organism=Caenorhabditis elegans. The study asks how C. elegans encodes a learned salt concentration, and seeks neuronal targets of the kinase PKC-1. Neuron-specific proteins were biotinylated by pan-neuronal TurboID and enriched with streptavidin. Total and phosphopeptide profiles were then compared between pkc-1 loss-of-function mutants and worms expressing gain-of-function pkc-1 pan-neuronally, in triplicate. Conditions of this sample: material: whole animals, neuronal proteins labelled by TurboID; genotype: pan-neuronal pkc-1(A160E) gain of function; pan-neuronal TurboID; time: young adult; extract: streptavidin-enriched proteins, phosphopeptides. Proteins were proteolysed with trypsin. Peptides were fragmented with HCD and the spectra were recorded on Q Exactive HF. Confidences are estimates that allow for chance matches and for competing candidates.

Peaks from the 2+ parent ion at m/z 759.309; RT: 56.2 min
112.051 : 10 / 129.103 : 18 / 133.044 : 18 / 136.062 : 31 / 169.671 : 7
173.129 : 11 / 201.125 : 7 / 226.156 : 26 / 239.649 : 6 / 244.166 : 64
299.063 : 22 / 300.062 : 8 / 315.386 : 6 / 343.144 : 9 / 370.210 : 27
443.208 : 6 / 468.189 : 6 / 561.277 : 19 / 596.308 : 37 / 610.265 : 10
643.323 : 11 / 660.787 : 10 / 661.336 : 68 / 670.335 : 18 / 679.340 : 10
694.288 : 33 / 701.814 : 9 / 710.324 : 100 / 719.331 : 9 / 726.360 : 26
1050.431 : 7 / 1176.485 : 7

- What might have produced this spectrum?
  VTC[Carbamidomethyl]GPKT[Phospho]PEGS[Phospho]PK
Confidence: confident
Other contenders: none close

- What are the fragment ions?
  - 710.324: parent-H3PO4++
- 244.166: y2
- 596.308: y6-H3PO4
- 694.288: y6
- 370.210: y4-H3PO4
- 726.360: b7-H3PO4
- 226.156: y2-H2O
- 129.103: y1-H2O
- 133.044: immonium C(cam)
- 643.323: b6
- 173.129: a2
- 610.265: y11-H3PO4++
- 660.787: y12-H3PO4++
- 343.144: b3-H2O
- 201.125: b2
- 1176.485: b11-H3PO4
- 1050.431: b9
- 443.208: internal-C[Carbamidomethyl]GPK
- 468.189: y4